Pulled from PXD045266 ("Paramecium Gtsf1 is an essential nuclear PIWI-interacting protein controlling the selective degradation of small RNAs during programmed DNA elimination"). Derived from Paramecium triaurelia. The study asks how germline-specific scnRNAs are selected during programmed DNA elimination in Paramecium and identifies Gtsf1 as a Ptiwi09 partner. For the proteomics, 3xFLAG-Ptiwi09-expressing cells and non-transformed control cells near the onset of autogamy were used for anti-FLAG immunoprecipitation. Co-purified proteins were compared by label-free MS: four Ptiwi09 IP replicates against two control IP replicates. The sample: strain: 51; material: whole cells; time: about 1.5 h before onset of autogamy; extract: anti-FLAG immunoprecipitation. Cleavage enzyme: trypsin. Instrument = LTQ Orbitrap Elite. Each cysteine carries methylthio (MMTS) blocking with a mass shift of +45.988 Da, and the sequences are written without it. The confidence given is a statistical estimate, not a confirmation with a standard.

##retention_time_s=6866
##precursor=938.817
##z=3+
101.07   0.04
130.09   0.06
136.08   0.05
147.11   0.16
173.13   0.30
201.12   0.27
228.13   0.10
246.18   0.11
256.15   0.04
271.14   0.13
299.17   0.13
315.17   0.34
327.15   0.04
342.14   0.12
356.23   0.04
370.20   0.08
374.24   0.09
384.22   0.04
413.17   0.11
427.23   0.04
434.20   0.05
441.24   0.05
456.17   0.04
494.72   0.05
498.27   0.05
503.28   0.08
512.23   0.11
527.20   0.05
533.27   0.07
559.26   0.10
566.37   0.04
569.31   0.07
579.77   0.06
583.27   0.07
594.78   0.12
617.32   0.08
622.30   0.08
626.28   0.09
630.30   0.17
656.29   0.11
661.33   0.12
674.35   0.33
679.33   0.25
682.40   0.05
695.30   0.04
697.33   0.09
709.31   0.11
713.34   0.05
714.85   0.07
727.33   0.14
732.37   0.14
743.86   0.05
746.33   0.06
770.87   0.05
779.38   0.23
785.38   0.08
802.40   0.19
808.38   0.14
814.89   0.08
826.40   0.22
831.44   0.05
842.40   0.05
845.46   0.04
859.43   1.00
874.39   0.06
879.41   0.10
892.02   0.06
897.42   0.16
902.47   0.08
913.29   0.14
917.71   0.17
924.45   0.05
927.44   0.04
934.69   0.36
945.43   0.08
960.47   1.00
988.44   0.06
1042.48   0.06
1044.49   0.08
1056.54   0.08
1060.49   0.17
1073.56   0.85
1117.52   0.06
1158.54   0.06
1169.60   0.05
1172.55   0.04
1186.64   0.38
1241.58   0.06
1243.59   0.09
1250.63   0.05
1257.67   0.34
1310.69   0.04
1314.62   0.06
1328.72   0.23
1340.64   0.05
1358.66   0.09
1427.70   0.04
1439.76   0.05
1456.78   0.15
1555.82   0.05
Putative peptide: SINPDEAVAYGAAVQAAILTGQGNEQVK
Probability correct: 99%
Formula: C121H196N34O43 | Calculated mass: 2813.4196 Da | Intensity explained: 65% | Bond coverage: 22 of 27 | Stretches of unproven order: S1-I2, P4-E6, A12-V14
Annotated peaks: 101.07: immonium Q; 130.09: y1-NH3; 136.08: immonium Y; 147.11: y1; 173.13: a2; 201.12: b2; 228.13: int. IN; 246.18: y2; 299.17: int. AVQ; 315.17: b3; 374.24: y3; 384.22: int. QAAI; 413.17: int. PDEA; 456.17: int. NPDE; 503.28: y4; 512.23: int. PDEAV; 583.27: int. PDEAVA; 617.32: y5; 656.29: b6; 674.35: y6; 709.31: b7-H2O; 727.33: b7; 785.38: y7-NH3; 802.40: y7; 808.38: b8-H2O; 826.40: b8; 842.40: y8-NH3; 859.43: y8; 879.41: b9-H2O; 897.42: b9; 960.47: y9; 1042.48: b10-H2O; 1056.54: y10-NH3; 1060.49: b10; 1073.56: y10; 1117.52: b11; 1186.64: y11; 1241.58: b13-H2O; 1250.63: y25 2+; 1257.67: y12; 1310.69: y13-H2O; 1328.72: y13; 1340.64: b14-H2O; 1358.66: b14; 1439.76: y14-NH3; 1456.78: y14